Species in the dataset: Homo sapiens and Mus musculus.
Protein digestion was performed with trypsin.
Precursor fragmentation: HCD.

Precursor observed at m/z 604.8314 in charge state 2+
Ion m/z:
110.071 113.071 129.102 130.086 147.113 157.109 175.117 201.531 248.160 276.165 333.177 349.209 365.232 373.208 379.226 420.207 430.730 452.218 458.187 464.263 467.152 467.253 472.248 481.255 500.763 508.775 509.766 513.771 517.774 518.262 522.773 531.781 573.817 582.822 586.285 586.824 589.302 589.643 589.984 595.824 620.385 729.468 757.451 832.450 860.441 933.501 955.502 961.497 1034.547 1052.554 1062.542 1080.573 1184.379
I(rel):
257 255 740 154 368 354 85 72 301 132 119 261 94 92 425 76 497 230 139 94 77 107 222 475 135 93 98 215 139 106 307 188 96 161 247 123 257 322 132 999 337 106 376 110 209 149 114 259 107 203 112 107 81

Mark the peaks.
147.113 -> y1, 248.160 -> y2, 349.209 -> y3, 452.218 -> y4, 955.502 -> y9, 1052.554 -> y10, 620.385 -> b6, 757.451 -> b7, 379.226 -> b7(2+), 860.441 -> b8, 430.730 -> b8(2+), 961.497 -> b9, 481.255 -> b9(2+), 1062.542 -> b10, 531.781 -> b10(2+), 129.102 -> y1-H2O, 130.086 -> y1-NH3, 1034.547 -> y10-H2O, 517.774 -> y10-H2O(2+), 518.262 -> y10-NH3(2+), 472.248 -> b9-H2O(2+), 522.773 -> b10-H2O(2+), 933.501 -> a9, 595.824 -> parent-H2O(2+), 110.071 -> imm. H

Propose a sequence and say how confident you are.
RPPGVLHCTTK [high]

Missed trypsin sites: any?
None were missed.

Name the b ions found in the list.
b6, b7, b8, b9 and b10.

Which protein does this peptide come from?
2',3'-cyclic-nucleotide 3'-phosphodiesterase (CNP, P09543, Homo sapiens), residues 245 to 255 (not unique: other genes encoding it, 1).

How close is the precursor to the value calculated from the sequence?
We calculate m/z 604.8321, so the error is -1.1 ppm.